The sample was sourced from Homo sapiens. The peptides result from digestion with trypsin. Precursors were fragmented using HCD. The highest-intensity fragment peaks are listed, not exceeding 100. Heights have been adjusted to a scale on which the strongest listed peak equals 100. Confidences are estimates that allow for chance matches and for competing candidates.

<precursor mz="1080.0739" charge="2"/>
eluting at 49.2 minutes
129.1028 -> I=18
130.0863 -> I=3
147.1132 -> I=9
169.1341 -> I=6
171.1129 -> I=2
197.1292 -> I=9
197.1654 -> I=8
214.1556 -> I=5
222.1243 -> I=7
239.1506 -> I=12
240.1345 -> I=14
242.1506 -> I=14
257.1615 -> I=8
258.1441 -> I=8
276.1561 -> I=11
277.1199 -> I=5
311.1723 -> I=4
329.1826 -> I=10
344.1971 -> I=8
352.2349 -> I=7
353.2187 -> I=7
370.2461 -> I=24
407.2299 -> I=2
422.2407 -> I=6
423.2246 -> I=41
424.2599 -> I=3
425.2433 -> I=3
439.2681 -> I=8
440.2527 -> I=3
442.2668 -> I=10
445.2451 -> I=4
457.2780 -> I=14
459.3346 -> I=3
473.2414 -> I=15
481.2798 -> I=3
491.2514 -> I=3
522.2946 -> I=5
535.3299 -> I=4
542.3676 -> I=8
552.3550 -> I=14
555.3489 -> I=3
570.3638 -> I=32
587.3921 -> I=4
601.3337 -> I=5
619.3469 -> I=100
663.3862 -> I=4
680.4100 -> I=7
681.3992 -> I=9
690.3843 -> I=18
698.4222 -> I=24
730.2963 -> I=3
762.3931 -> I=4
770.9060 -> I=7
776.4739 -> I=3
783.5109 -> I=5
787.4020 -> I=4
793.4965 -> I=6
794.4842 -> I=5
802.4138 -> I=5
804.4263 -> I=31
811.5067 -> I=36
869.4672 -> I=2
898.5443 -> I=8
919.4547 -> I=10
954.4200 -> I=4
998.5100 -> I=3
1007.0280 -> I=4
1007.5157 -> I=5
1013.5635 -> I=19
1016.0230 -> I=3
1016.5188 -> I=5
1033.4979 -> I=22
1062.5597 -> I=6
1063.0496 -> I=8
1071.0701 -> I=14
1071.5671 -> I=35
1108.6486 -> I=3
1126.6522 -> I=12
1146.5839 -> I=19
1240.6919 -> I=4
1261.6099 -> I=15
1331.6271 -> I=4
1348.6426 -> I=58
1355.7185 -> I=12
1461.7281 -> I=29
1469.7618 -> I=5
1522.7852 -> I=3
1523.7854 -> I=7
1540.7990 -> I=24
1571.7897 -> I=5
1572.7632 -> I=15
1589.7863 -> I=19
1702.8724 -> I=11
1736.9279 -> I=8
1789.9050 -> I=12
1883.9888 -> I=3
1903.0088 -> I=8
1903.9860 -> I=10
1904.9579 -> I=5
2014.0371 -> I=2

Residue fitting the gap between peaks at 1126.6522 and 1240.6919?
Gap 114.0397: asparagine (N), residue mass 114.0429.

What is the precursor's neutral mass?
Taking the proton mass 1.00728 off the m/z and then multiplying by 2 gives 2158.133 Da.

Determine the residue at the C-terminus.
Lysine (K).

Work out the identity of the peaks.
147.1132 (y(1) +K), 276.1561 (y(2) +E), 423.2246 (y(3) +F), 522.2946 (y(4) +V), 619.3469 (y(5) +P), 690.3843 (y(6) +A), 804.4263 (y(7) +N), 919.4547 (y(8) +D), 1033.4979 (y(9) +N), 1146.5839 (y(10) +I), 1261.6099 (y(11) +D), 1348.6426 (y(12) +S), 1461.7281 (y(13) +I), 1589.7863 (y(14) +Q), 1702.8724 (y(15) +I), 1789.9050 (y(16) +S), 1016.0230 (y(18)(2+) +QL), 257.1615 (b(2) +KQ), 370.2461 (b(3) +L), 457.2780 (b(4) +S), 570.3638 (b(5) +I), 698.4222 (b(6) +Q), 811.5067 (b(7) +I), 898.5443 (b(8) +S), 1013.5635 (b(9) +D), 1126.6522 (b(10) +I), 1240.6919 (b(11) +N), 1355.7185 (b(12) +D), 1469.7618 (b(13) +N), 1540.7990 (b(14) +A), 770.9060 (b(14)(2+)), 1736.9279 (b(16) +PV), 1883.9888 (b(17) +F), 1007.0280 (b(18)(2+) +E), 129.1028 (y(1)-18), 130.0863 (y(1)-17), 258.1441 (y(2)-18), 601.3337 (y(5)-18), 787.4020 (y(7)-17), 1331.6271 (y(12)-17), 1572.7632 (y(14)-17), 1007.5157 (y(18)-17(2+)), 239.1506 (b(2)-18), 240.1345 (b(2)-17), 352.2349 (b(3)-18), 353.2187 (b(3)-17), 439.2681 (b(4)-18), 440.2527 (b(4)-17), 552.3550 (b(5)-18), 680.4100 (b(6)-18), 681.3992 (b(6)-17), 793.4965 (b(7)-18), 794.4842 (b(7)-17), 1108.6486 (b(10)-18), 1522.7852 (b(14)-18), 1523.7854 (b(14)-17), 762.3931 (b(14)-17(2+)), 998.5100 (b(18)-17(2+)), 542.3676 (a(5)), 783.5109 (a(7)), 1071.0701 (precursor-18(2+)), 1071.5671 (precursor-17(2+)), 169.1341 (int. PV-28), 197.1292 (int. PV), 214.1556 (int. QL-28), 242.1506 (int. QL), 277.1199 (int. FE), 311.1723 (int. QLS-18), 329.1826 (int. QLS), 344.1971 (int. PVF), 442.2668 (int. QLSI), 473.2414 (int. PVFE), 1016.5188 (y(18)(2+) M+1)

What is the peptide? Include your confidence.
KQLSIQISDINDNAPVFEK 99%

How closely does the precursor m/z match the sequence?
Expected m/z 1080.0708; deviation +2.9 ppm.

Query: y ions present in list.
y1, y2, y3, y4, y5, y6, y7, y8, y9, y10, y11, y12, y13, y14, y15, y16 and y18.